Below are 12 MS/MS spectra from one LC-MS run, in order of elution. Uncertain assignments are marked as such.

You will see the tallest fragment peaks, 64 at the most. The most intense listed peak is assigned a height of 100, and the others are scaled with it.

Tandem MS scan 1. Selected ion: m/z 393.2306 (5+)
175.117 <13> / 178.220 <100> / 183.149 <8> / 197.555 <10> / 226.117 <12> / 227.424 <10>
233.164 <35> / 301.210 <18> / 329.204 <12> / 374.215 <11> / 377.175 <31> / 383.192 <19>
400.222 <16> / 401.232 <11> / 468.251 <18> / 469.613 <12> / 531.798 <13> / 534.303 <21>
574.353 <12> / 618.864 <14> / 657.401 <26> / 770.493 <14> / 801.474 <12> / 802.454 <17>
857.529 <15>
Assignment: KAAEVLNK[GG]HSLSGRPLK
Estimated confidence: moderate
Alternatives: K[GG]AAEVLNKHSLSGRPLK (very weak)
Same sequence; the site is what is uncertain.
Measured neutral mass: 1961.117 Da
Peak assignments for the leading candidate:
- 329.204: y6 2+
- 383.192: b4-NH3
- 400.222: b4
- 618.864: y10 2+
- 657.401: y6
- 770.493: y7
- 857.529: y8

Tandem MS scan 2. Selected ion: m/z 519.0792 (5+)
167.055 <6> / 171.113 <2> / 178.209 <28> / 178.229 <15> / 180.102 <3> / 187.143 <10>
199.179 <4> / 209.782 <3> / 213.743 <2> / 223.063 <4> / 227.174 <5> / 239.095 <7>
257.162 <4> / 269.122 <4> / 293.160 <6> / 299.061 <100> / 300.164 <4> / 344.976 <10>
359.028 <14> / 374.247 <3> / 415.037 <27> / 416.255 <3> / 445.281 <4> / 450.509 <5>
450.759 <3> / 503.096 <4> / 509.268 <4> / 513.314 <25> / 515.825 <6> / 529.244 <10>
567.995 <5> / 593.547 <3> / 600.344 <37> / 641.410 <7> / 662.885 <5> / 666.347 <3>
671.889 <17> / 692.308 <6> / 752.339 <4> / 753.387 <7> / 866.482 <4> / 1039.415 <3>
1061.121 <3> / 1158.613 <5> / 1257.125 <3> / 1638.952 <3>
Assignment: IM[Oxidation]GPNYTPGK[GG]KEDLYLKPIQR
Estimated confidence: weak
Alternatives: IM[Oxidation]GPNYTPGKK[GG]EDLYLKPIQR (weak)
Same sequence; the site is what is uncertain.
Measured neutral mass: 2590.360 Da
Peak assignments for the leading candidate:
- 257.162: y4 2+
- 513.314: y4
- 515.825: y8 2+
- 529.244: b5
- 567.995: y13 3+
- 600.344: y14 3+
- 641.410: y5
- 692.308: b6

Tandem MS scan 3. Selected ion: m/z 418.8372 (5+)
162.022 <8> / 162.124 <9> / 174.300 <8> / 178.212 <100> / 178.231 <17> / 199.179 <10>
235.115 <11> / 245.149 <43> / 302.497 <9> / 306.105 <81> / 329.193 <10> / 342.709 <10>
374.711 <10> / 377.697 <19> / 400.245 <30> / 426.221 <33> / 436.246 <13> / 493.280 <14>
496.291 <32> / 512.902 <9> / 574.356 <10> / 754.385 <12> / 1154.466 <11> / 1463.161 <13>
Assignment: LLHK[GG]YPFILPHQQVDK
Estimated confidence: weak
Measured neutral mass: 2089.150 Da
Peak assignments:
- 199.179: a2
- 377.697: y6 2+
- 426.221: y7 2+
- 754.385: y6

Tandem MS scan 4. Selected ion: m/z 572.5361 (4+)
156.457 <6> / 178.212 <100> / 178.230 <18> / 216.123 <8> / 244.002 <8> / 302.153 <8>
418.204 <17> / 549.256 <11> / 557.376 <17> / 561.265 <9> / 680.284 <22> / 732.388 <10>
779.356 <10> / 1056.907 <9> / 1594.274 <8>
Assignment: K[GG]EFSPFGTITSAKVMMEGGR
Estimated confidence: very weak
Alternatives: KEFSPFGTITSAK[GG]VMMEGGR (very weak)
Same sequence; the site is what is uncertain.
Measured neutral mass: 2286.115 Da
Peak assignments for the leading candidate:
- 418.204: y4
- 680.284: y6
- 779.356: y7

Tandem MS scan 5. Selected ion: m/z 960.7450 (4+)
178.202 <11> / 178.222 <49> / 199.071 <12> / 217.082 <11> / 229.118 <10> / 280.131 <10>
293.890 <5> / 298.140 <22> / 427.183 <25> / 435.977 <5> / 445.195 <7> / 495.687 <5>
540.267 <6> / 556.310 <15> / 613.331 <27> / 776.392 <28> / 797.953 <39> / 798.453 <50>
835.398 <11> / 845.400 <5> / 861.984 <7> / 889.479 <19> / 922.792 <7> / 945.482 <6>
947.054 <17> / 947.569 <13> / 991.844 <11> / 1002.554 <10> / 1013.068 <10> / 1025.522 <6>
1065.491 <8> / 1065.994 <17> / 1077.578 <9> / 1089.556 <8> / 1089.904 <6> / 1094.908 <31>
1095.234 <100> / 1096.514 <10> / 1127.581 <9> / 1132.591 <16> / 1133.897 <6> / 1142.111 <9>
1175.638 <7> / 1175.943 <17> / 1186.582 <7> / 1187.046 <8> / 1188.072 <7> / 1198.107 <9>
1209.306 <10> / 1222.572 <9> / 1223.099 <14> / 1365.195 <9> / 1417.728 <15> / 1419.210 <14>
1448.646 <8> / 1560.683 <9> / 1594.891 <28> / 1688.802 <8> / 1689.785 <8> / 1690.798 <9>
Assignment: ESVELPLTHPEYYEEMGIKPPK[GG]GVILYGPPGTGK
Estimated confidence: strong
Modifications: a diglycine remnant of ubiquitin on K22
Chemical formula: C176H271N41O53S
Monoisotopic mass: 3838.9492 Da
Mass error: +0.5 ppm
Measured neutral mass: 3838.951 Da
Stretches of unproven order: E1-S2, V3-E4, P6-H9, P10-M16, G17-I18, P20-V24, P29-K34
Peak assignments:
- 199.071: b2-H2O
- 217.082: b2
- 298.140: b3-H2O
- 427.183: b4-H2O
- 445.195: b4
- 540.267: b5-H2O
- 556.310: y6
- 613.331: y7
- 776.392: y8
- 797.953: y15 2+
- 798.453: y15 2+ M+1
- 835.398: b14-H2O 2+
- 861.984: y16 2+
- 889.479: y9
- 945.482: y25 3+
- 947.054: y18 2+
- 1002.554: y10
- 1094.908: y29 3+
- 1095.234: y29 3+ M+1
- 1132.591: y30 3+
- 1417.728: y25 2+
- 1594.891: y15

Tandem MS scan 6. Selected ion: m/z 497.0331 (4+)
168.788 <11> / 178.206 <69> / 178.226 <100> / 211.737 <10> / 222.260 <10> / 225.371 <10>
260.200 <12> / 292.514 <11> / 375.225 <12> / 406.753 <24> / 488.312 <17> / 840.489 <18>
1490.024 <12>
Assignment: KGLK[GG]EGIPALDNFLDKL
Estimated confidence: weak
Alternatives: K[GG]GLKEGIPALDNFLDKL (weak)
Same sequence; the site is what is uncertain.
Measured neutral mass: 1984.103 Da
Peak assignments for the leading candidate:
- 260.200: y2
- 375.225: y3
- 488.312: y4
- 840.489: b7

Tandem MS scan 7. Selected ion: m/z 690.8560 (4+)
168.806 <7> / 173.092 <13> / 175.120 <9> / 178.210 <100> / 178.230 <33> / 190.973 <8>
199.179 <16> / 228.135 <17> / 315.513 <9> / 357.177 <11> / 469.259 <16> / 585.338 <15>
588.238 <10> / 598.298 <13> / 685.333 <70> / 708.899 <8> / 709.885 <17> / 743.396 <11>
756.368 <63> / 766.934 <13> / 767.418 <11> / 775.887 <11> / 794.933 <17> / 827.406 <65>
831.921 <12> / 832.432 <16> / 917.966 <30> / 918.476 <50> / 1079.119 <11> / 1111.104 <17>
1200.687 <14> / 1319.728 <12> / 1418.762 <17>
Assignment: TAIGK[GG]AGYTDKVVIGMDVAASEFFR
Estimated confidence: moderate
Alternatives: TAIGKAGYTDK[GG]VVIGMDVAASEFFR (very weak)
Same sequence; the site is what is uncertain.
Measured neutral mass: 2759.395 Da
Peak assignments for the leading candidate:
- 173.092: b2
- 175.120: y1
- 357.177: internal DVAA
- 469.259: y3
- 585.338: b5
- 598.298: y4
- 685.333: y5
- 709.885: b13 2+
- 756.368: y6
- 794.933: b15 2+
- 827.406: y7
- 917.966: b17 2+
- 918.476: b17 2+ M+1
- 1418.762: b13

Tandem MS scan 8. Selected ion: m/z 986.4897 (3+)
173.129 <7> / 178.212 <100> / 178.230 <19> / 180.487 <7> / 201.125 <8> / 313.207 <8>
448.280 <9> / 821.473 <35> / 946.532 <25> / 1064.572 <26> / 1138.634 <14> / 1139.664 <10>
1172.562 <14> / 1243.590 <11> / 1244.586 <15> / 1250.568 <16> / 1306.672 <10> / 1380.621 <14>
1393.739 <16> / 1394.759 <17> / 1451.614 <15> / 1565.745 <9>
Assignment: SIEDFAHSSFQMALSK[GG]GWPLYLSTK
Estimated confidence: strong
Modifications: a diglycine remnant of ubiquitin on K16
Chemical formula: C135H201N33O40S
Monoisotopic mass: 2956.4429 Da
Mass error: +1.5 ppm
Measured neutral mass: 2956.447 Da
Stretches of unproven order: S1-I2, E3-A13, S15-K16, G17-W18, P19-Y21, L22-K25
Peak assignments:
- 173.129: a2
- 201.125: b2
- 448.280: y4
- 821.473: y7
- 1064.572: y9
- 1393.739: y11
- 1451.614: b13

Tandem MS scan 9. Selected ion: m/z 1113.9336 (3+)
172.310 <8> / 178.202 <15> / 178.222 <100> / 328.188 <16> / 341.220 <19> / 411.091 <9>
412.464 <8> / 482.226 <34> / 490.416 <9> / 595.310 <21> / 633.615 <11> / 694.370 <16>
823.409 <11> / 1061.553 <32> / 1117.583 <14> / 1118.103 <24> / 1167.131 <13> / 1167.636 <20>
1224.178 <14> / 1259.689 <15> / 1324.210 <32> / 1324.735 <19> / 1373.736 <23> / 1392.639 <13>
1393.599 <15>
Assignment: [Gln->pyro-Glu]-QIQELVEAIVLPMNHK[GG]EKFENLGIQPPK
Estimated confidence: weak
Alternatives: [Gln->pyro-Glu]-QIQELVEAIVLPMNHKEK[GG]FENLGIQPPK (weak)
Same sequence; the site is what is uncertain.
Measured neutral mass: 3338.779 Da
Peak assignments for the leading candidate:
- 341.220: y3
- 482.226: b4
- 595.310: b5
- 694.370: b6
- 1117.583: y18 2+
- 1167.131: y19 2+
- 1167.636: y19 2+ M+1

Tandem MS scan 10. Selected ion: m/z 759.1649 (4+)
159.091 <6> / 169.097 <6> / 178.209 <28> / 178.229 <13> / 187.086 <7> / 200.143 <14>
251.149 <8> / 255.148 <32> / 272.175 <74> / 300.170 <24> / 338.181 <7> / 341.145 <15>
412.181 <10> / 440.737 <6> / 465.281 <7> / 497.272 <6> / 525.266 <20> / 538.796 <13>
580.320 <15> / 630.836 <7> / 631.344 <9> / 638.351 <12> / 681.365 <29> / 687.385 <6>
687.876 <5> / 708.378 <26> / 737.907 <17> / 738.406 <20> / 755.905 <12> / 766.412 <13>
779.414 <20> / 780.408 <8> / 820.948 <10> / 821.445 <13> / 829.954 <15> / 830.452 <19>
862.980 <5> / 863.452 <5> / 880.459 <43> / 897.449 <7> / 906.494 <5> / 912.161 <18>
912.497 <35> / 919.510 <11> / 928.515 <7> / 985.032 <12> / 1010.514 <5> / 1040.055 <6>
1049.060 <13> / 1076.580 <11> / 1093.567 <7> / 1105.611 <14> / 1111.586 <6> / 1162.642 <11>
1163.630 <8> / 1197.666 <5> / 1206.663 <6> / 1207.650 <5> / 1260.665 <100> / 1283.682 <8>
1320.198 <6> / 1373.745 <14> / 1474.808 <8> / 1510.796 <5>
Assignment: WLPAGDALLQMITIHLPSPVTAQK[GG]YR
Estimated confidence: very strong
Modifications: a diglycine remnant of ubiquitin on K24
Chemical formula: C139H221N37O37S
Monoisotopic mass: 3032.6270 Da
Mass error: +1.2 ppm
Measured neutral mass: 3032.630 Da
Stretches of unproven order: W1-L2, P3-A4, G5-D6, A7-L8, T13-I14, P19-V20, Y25-R26
Peak assignments:
- 159.091: imm(W)
- 169.097: internal PA
- 251.149: internal IH
- 272.175: a2
- 300.170: b2
- 338.181: y2
- 341.145: internal PAGD
- 412.181: internal PAGDA
- 440.737: y6 2+
- 465.281: internal ITIH
- 497.272: internal PVTAQ
- 525.266: internal PAGDAL
- 538.796: y8 2+
- 580.320: y3
- 630.836: y10 2+
- 687.385: y11 2+
- 708.378: y4
- 755.905: y12 2+
- 779.414: y5
- 862.980: y14 2+
- 880.459: y6
- 912.161: y24 3+
- 912.497: y24 3+ M+1
- 919.510: y15 2+
- 985.032: y16 2+
- 1040.055: y17-H2O 2+
- 1049.060: y17 2+
- 1076.580: y8
- 1105.611: y18 2+
- 1163.630: y9
- 1197.666: y20 2+
- 1260.665: y10
- 1283.682: y22 2+
- 1373.745: y11
- 1510.796: y12

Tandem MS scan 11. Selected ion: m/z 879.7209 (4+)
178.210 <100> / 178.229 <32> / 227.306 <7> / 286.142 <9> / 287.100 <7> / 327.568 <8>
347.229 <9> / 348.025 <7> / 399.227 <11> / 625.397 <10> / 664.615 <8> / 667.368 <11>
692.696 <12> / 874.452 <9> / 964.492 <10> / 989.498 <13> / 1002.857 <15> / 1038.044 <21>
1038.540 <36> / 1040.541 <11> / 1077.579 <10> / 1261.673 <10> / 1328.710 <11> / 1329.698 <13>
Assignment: DAVLLLFANKQDLPNAMAISEMTDKLGLQSLR
Estimated confidence: weak
Measured neutral mass: 3514.854 Da
Peak assignments:
- 286.142: b3
- 399.227: b4
- 625.397: b6
- 964.492: y26 3+
- 989.498: y18 2+
- 1038.044: y19 2+
- 1038.540: y19 2+ M+1
- 1077.579: y29 3+
- 1261.673: y11
- 1328.710: b12

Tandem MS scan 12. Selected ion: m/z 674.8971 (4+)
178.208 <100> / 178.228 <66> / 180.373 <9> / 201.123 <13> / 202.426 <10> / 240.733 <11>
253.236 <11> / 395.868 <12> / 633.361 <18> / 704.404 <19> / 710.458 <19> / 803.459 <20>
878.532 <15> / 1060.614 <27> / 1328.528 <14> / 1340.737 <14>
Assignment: IAGK[GG]IIPAIATTTATVSGLVALEMIK
Estimated confidence: weak
Measured neutral mass: 2695.559 Da
Peak assignments:
- 633.361: y5
- 704.404: y6
- 710.458: b6
- 803.459: y7
- 878.532: b8
- 1060.614: y10

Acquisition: The sample analysed here came from Homo sapiens. The peptides result from digestion with trypsin. Acquisition: HCD on Orbitrap Fusion Lumos.